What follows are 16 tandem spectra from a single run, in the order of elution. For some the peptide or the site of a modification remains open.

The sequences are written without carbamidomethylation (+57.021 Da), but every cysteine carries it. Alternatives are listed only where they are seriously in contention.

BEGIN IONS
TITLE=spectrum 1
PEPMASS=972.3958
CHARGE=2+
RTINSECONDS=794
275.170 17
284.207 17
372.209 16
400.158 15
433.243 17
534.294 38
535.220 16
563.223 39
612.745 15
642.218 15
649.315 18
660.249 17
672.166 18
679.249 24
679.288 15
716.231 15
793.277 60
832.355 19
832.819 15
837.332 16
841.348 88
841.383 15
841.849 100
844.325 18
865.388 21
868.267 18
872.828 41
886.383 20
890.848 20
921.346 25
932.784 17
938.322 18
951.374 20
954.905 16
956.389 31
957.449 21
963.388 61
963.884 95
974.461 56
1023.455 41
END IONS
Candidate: FDHYDN(deam)QGTTDDTTGQK
Match probability: 95%
Formula: C80H114N22O35
Calculated monoisotopic mass: 1942.7817 Da
Bonds covered: 10 of 16
Order not shown by the fragments: F1-D2, D5-N6, G8-T9, T10-D11, T14-G15, Q16-K17
Assigned peaks:
- y2, 275.170
- b3, 400.158
- y4, 433.243
- y5, 534.294
- b4, 563.223
- y6, 649.315
- b6, 793.277
- y15++, 841.348
- y15++ iso1, 841.849
- y8, 865.388
- b7, 921.346
- precursor-H2O++, 963.388
- precursor-NH3++, 963.884
- y10, 1023.455

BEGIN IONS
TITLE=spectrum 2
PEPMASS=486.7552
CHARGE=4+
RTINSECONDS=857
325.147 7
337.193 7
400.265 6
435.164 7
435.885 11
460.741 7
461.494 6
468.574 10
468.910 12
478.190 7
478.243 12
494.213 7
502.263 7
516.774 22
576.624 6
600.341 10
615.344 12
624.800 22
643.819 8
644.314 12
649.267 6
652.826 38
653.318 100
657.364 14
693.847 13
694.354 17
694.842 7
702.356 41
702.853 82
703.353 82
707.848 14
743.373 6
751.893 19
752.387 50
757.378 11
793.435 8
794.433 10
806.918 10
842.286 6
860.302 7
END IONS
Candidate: NLNVVVGSEHTHGAQ(deam)KPR
Match probability: 95%
Formula: C82H134N28O27
Calculated monoisotopic mass: 1942.9973 Da
Bonds covered: 9 of 17
Order not shown by the fragments: N1-V4, S8-E9, H10-T11, A14-Q15, K16-R18
Assigned peaks:
- b3-NH3, 325.147
- y3, 400.265
- y12+++, 435.885
- y13+++, 468.910
- y9++, 516.774
- y5, 600.341
- y11++, 624.800
- b12++, 644.314
- y12++, 653.318
- y6, 657.364
- y13-H2O++, 693.847
- y13-H2O++ iso1, 694.354
- y13++, 702.853
- y13++ iso1, 703.353
- y14-H2O++, 743.373
- y14++, 752.387
- y7, 794.433

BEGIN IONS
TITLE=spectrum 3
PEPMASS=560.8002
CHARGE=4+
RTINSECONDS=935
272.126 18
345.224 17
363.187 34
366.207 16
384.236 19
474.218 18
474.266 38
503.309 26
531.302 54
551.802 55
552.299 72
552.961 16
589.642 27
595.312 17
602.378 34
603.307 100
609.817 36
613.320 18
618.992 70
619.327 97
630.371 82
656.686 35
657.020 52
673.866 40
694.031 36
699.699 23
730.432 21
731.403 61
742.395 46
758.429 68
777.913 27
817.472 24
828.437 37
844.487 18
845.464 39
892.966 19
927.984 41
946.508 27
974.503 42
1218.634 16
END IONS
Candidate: AAEIAQTAHKN(deam)GTTLKEEAVR as its M+1 isotope
Match probability: 90%
Formula: C94H159N29O34
Calculated monoisotopic mass: 2238.1604 Da
Bonds covered: 15 of 20
Order not shown by the fragments: G12-T14, A19-R21
Assigned peaks:
- b3, 272.126
- y3, 345.224
- y6++, 366.207
- y4, 474.266
- y10++, 552.299
- y16+++, 595.312
- y5, 603.307
- y11++, 609.817
- y17+++, 618.992
- y17+++ iso1, 619.327
- y18+++, 656.686
- y18+++ iso1, 657.020
- y12++, 673.866
- y19+++, 699.699
- y6, 731.403
- y13++, 742.395
- y14++, 777.913
- y15++, 828.437
- y7, 844.487
- y17++, 927.984
- y11, 1218.634

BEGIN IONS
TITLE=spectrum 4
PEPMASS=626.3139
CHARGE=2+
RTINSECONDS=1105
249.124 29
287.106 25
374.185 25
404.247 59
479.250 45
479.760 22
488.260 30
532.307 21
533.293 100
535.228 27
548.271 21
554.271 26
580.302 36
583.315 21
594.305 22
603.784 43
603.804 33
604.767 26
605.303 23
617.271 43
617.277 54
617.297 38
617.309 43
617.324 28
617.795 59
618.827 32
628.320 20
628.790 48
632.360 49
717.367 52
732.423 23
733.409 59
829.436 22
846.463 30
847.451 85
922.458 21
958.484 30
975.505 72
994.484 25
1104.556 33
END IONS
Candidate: FEQNTVQ(deam)GSIK
Match probability: 95%
Formula: C54H86N14O20
Calculated monoisotopic mass: 1250.6143 Da
Bonds covered: 7 of 10
Order not shown by the fragments: G8-K11
Assigned peaks:
- a2, 249.124
- y4, 404.247
- y9-H2O++, 479.250
- y9++, 488.260
- y5, 533.293
- precursor-H2O++, 617.309
- precursor-NH3++, 617.795
- y6, 632.360
- y7, 733.409
- y8-H2O, 829.436
- y8, 847.451
- y9-NH3, 958.484
- y9, 975.505
- y10, 1104.556

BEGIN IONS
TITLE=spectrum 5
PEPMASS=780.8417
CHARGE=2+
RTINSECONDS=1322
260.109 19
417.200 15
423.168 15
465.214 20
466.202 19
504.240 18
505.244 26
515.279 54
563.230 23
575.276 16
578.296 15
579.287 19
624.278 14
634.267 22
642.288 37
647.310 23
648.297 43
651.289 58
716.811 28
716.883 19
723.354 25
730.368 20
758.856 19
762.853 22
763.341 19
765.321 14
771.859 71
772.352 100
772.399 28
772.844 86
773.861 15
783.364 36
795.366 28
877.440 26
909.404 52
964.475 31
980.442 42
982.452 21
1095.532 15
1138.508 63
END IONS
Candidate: AGMYGTANFGSNN(deam)QK
Match probability: 35%
Also possible: AGMYGTANFGSN(deam)NQK [35%]; AGMYGTANFGSNNQ(deam)K [20%]
These differ only in where the modification sits.
Assigned peaks (first sequence):
- b3, 260.109
- b4, 423.168
- y4, 504.240
- b6-H2O, 563.230
- b7-H2O, 634.267
- y12-H2O++, 642.288
- y6, 648.297
- y12++, 651.289
- y13++, 716.811
- y7, 795.366
- y8, 909.404
- y9, 980.442
- y11, 1138.508

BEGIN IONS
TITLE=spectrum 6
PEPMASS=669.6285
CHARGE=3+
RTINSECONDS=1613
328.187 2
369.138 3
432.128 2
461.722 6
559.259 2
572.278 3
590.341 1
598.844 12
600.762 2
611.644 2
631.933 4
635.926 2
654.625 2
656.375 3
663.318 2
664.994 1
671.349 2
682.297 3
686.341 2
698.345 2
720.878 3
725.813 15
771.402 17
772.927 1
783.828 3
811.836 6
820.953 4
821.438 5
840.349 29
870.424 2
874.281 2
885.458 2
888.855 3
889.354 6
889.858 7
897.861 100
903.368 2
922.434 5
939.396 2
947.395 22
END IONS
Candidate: IVN(deam)GGDSYYDFGEERER
Match probability: 99%
Formula: C86H123N23O33
Calculated monoisotopic mass: 2005.8654 Da
Bonds covered: 8 of 16
Order not shown by the fragments: G5-D6, Y9-D10, F11-R17
Assigned peaks:
- b3, 328.187
- y7++, 461.722
- y4-NH3, 572.278
- y9++, 600.762
- y16+++, 631.933
- y10++, 682.297
- y11++, 725.813
- y13++, 811.836
- y14++, 840.349
- y15-H2O++, 888.855
- y15-NH3++, 889.354
- y15-NH3++ iso1, 889.858
- y15++, 897.861
- y7, 922.434
- y16++, 947.395

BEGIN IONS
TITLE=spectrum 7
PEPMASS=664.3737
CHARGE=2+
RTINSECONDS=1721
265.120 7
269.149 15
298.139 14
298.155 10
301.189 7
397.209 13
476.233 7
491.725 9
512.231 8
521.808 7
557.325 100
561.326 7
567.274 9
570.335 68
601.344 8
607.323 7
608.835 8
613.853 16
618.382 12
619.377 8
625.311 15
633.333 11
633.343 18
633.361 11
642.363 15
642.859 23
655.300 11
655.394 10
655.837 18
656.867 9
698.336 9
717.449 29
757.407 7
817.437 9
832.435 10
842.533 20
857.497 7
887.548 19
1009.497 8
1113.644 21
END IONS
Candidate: (+26)-TSPEAVVELTKK
Match probability: 30%
Assigned peaks:
- internal-PEA, 298.139
- internal-PEAV, 397.209
- b5, 512.231
- y10++, 557.325
- y5-NH3, 601.344
- y5, 618.382
- internal-PEAVVE, 625.311
- y6, 717.449
- y8, 887.548
- y10, 1113.644

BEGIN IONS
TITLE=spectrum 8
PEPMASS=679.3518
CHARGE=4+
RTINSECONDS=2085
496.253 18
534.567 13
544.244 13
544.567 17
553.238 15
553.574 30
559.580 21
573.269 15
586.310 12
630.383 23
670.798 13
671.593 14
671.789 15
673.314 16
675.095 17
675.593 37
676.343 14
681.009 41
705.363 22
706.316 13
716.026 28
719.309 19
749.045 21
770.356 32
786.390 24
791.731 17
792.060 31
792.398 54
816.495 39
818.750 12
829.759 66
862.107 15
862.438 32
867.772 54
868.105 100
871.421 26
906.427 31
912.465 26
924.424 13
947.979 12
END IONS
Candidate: INIEVNHATLAQ(deam)HTFQHELEVAAK
Match probability: 30%
Also possible: IN(deam)IEVNHATLAQHTFQHELEVAAK [20%]; INIEVN(deam)HATLAQHTFQHELEVAAK [10%]
These differ only in where the modification sits.
Assigned peaks (first sequence):
- y10++, 586.310
- y6, 630.383
- precursor-NH3++++, 675.095
- y12++, 705.363
- y19+++, 716.026
- y20+++, 749.045
- y21+++, 792.060
- y21+++ iso1, 792.398
- y22+++, 829.759
- y23+++, 867.772
- y23+++ iso1, 868.105
- y16++, 912.465
- y17++, 947.979

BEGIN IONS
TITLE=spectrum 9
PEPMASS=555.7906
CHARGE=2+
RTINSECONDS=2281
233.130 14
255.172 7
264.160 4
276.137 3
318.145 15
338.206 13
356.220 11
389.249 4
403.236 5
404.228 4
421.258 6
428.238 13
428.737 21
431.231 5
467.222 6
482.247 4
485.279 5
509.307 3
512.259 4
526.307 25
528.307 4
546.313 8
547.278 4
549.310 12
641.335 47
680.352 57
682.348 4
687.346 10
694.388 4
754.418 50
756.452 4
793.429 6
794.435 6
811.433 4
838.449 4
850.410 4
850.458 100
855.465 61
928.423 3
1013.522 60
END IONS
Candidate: PYGIMQFVR
Match probability: 99%
Formula: C52H79N13O12S
Calculated monoisotopic mass: 1109.5692 Da
Bonds covered: 6 of 8
Order not shown by the fragments: F7-R9
Assigned peaks:
- a2, 233.130
- b3, 318.145
- a4, 403.236
- y3-NH3, 404.228
- y3, 421.258
- b4, 431.231
- precursor-NH3++, 547.278
- y4, 549.310
- y5, 680.352
- y6, 793.429
- y7, 850.458
- y8, 1013.522

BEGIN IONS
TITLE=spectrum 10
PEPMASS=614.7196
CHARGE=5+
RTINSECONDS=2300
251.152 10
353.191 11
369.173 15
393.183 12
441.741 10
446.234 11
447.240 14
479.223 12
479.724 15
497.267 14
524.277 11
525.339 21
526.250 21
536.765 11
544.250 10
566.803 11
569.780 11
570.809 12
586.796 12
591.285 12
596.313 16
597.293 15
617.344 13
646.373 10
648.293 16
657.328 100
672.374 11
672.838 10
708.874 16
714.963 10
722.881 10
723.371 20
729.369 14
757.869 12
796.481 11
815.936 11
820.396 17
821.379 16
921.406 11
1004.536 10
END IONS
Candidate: AFGKDEISVKPN(deam)GVLDNLTLHYPNEAAR
Match probability: 45%
Also possible: AFGKDEISVKPNGVLDNLTLHYPNEAAR as its M+1 isotope [5%]; AFGKDEISVKPNGVLDN(deam)LTLHYPNEAAR [5%]
Assigned peaks (first sequence):
- internal-PN(deam)GV, 369.173
- y4, 446.234
- y8++, 479.223
- y8++ iso1, 479.724
- b6, 648.293
- y6, 657.328
- b13++, 672.838
- y7, 820.396

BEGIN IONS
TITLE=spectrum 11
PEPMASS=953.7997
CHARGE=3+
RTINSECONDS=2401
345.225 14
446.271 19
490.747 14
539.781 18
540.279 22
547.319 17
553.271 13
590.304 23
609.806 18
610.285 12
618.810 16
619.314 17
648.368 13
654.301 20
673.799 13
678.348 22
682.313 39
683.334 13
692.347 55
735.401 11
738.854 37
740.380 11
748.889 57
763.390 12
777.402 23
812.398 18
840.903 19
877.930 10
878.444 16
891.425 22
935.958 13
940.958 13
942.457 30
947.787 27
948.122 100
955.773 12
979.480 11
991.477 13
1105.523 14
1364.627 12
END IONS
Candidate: LHN(deam)GETVNIVTGFIGSNNNNDTTTLGR
Match probability: 80%
Also possible: LHNGETVN(deam)IVTGFIGSNNNNDTTTLGR [20%]
These differ only in where the modification sits.
Assigned peaks (first sequence):
- y3, 345.225
- y4, 446.271
- b10++, 539.781
- b10++ iso1, 540.279
- y5, 547.319
- y10++, 553.271
- b11++, 590.304
- b12-H2O++, 609.806
- y11++, 610.285
- b12++, 618.810
- b12++ iso1, 619.314
- y6, 648.368
- y13-NH3++, 673.799
- y13++, 682.313
- b13++, 692.347
- y14++, 738.854
- b14-NH3++, 740.380
- b14++, 748.889
- y7, 763.390
- b15++, 777.402
- y15++, 812.398
- y16++, 840.903
- b17++, 877.930
- y17++, 891.425
- y18++, 940.958
- precursor-H2O+++, 947.787
- precursor-NH3+++, 948.122
- b9, 979.480
- y9, 991.477
- y10, 1105.523

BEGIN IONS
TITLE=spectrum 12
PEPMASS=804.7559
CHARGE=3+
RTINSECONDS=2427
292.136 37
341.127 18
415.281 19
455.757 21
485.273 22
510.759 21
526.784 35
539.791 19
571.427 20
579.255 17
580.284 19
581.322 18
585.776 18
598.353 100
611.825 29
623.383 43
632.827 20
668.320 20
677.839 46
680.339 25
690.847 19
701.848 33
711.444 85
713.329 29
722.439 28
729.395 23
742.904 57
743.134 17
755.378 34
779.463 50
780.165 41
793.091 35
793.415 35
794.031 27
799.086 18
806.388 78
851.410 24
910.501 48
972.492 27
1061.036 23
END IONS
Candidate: DKQLILGN(deam)GTMQTTMGVTYLVK
Match probability: 70%
Also possible: DKQLILGNGTMQ(deam)TTMGVTYLVK [10%]
These differ only in where the modification sits.
Assigned peaks (first sequence):
- y8++, 455.757
- b4, 485.273
- b5-NH3, 581.322
- b5, 598.353
- y11-H2O++, 611.825
- y5, 623.383
- y12-NH3++, 677.839
- b6, 711.444
- y6, 722.439
- y7, 779.463
- precursor-NH3+++, 799.086
- y16++, 851.410
- y8, 910.501

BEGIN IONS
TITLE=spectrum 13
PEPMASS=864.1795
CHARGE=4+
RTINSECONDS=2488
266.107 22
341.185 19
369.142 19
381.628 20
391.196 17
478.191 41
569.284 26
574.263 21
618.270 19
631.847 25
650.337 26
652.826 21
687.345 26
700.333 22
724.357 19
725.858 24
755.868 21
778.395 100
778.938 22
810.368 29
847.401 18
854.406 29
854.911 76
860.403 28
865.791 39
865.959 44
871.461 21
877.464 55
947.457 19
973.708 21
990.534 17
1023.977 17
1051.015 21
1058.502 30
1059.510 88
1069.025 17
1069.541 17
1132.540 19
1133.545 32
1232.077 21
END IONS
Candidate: TALSFFDDKKHDWVAEPGAFEAIVGASSTDIK as its M+1 isotope
Match probability: 60%
Assigned peaks:
- y6, 650.337
- y8, 778.395
- y9, 877.464
- y10, 990.534
- b19++, 1058.502
- b22++, 1232.077

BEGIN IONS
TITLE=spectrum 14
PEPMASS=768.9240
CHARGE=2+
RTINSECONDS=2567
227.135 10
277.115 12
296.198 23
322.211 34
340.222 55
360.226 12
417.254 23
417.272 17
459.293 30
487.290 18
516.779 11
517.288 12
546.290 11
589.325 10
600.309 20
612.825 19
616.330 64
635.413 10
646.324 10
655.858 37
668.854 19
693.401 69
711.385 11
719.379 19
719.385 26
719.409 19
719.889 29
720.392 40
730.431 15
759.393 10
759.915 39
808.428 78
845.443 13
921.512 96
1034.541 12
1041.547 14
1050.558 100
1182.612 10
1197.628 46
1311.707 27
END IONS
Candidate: (+26)-VTLFELDYLNRK
Match probability: 70%
Assigned peaks:
- b2, 227.135
- internal-FE, 277.115
- b3-H2O, 322.211
- b3, 340.222
- y3, 417.254
- a4, 459.293
- b4, 487.290
- y8-H2O++, 516.779
- b5, 616.330
- y10++, 655.858
- y5, 693.401
- precursor-H2O++, 759.915
- y6, 808.428
- y7, 921.512
- y8, 1050.558
- y9, 1197.628

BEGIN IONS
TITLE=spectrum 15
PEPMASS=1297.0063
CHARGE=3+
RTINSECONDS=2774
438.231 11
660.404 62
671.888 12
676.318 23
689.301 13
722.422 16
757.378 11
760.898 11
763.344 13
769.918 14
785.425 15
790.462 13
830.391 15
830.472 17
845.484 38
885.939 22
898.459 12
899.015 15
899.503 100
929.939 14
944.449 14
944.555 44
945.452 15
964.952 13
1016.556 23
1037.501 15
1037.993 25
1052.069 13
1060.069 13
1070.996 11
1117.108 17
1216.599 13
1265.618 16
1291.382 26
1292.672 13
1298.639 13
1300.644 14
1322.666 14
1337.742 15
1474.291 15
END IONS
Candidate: NENMVTALADGVSNLQISSFPGTVTLN(deam)AVVGQPFGVLK
Match probability: 75%
Assigned peaks:
- y6, 660.404
- y13++, 671.888
- b6, 689.301
- y14++, 722.422
- y8, 845.484
- y18++, 899.503
- b9, 944.449
- y9, 944.555
- b9 iso1, 945.452
- y20++, 1016.556
- y21++, 1060.069
- y26++, 1337.742

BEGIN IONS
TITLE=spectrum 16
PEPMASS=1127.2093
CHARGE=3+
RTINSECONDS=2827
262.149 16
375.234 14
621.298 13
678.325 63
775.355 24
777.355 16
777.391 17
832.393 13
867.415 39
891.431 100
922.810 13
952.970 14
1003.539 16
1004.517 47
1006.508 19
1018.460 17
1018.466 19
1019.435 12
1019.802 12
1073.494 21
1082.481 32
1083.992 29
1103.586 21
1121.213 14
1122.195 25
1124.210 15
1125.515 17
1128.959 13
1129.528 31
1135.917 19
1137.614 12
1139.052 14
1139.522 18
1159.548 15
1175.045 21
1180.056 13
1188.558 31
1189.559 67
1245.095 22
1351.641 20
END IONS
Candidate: GLQVQNHN(deam)GDWIDAIAADDELVINVGDMLSR
Match probability: 60%
Also possible: GLQVQN(deam)HNGDWIDAIAADDELVINVGDMLSR [10%]
These differ only in where the modification sits.
Assigned peaks (first sequence):
- y2, 262.149
- y3, 375.234
- y5, 621.298
- y6, 678.325
- b14++, 775.355
- b7, 777.391
- b16++, 867.415
- y8, 891.431
- y9, 1004.517
- b20++, 1082.481
- y10, 1103.586
- precursor-H2O+++, 1121.213
- b22-NH3++, 1180.056
- b22++, 1188.558
- b23++, 1245.095
- b25++, 1351.641

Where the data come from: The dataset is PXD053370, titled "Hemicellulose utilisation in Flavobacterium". The origin of the sample is Flavobacterium sp. F52. Whole-cell proteomics of Flavobacterium strains grown on xyloglucan versus glucose as sole carbon source to identify the machinery for xyloglucan utilisation. Triplicate cultures were compared by label-free quantification, revealing an induced polysaccharide utilisation locus (XyGUL). The sample: strain: DSM2064 (UW101); material: whole cells; medium: minimal A medium with xyloglucan. Digested with trypsin. Spectra from Orbitrap Fusion.